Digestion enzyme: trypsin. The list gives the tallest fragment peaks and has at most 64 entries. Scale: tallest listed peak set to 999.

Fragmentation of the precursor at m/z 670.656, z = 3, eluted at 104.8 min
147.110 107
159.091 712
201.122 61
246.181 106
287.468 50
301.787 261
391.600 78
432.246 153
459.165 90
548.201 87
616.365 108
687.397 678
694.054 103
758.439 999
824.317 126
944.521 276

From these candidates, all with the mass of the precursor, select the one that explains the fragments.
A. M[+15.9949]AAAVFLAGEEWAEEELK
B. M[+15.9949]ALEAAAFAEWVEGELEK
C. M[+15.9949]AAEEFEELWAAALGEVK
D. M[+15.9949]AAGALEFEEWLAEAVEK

The answer is C. Ion matches (b and y): 1 for A, 1 for B, 9 for C and 1 for D.

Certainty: 0.99
Peaks accounted for:
147.110	y1
159.091	immonium W
246.181	y2
432.246	y4
548.201	b5
616.365	y6
687.397	y7
758.439	y8
824.317	b7
944.521	y9